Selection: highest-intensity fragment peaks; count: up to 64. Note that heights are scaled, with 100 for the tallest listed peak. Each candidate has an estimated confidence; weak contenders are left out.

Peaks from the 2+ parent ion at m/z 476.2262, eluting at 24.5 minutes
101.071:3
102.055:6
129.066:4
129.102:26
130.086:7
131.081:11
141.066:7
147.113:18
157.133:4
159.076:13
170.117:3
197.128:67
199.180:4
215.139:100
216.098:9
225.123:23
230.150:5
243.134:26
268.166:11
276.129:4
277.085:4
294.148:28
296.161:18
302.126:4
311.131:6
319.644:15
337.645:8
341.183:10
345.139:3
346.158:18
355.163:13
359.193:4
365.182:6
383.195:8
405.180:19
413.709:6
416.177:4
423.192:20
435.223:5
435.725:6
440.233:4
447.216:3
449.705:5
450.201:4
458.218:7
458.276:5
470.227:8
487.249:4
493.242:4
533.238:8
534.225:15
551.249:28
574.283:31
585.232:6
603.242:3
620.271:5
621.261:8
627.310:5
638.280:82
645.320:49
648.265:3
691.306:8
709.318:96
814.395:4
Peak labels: imm Q at 101.071, a1 at 102.055, y1-H2O at 129.102, y1-NH3 at 130.086, AS-CO internal at 131.081, AS-H2O internal at 141.066, y1 at 147.113, AS internal at 159.076, a2 at 215.139, SQ internal at 216.098, b2-H2O at 225.123, y2-CH4SO at 230.150, b2 at 243.134, y4++ at 276.129, EM[+15.9949] internal at 277.085, y2 at 294.148, b3-H2O at 296.161, y5-NH3++ at 311.131, y5++ at 319.644, SQE internal at 345.139, y6-H2O++ at 346.158, y6++ at 355.163, y3-CH4SO at 359.193, b4-H2O at 383.195, y3-H2O at 405.180, ASQE internal at 416.177, y3 at 423.192, y4-CH4SO at 487.249, y4-H2O at 533.238, y4-NH3 at 534.225, y4 at 551.249, y5-CH4SO at 574.283, y5-H2O at 620.271, y5-NH3 at 621.261, y5 at 638.280, y6-CH4SO at 645.320, y6-H2O at 691.306, y6 at 709.318
Top candidate: ELASQEM[+15.9949]K (secure, 99%)
Modified residues: oxidation on M7; Monoisotopic mass: 950.4379 Da; Bonds covered: 6 of 7; Neutral mass: 950.438 Da; Order not fixed by the main ion series: E1-L2

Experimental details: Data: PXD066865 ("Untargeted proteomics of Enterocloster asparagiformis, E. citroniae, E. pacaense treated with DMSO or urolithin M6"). The sample: material: cell lysate; treatment: vehicle (DMSO); time: 4 h. Enzymatic digestion was performed using trypsin. Spectrometer: Orbitrap Fusion.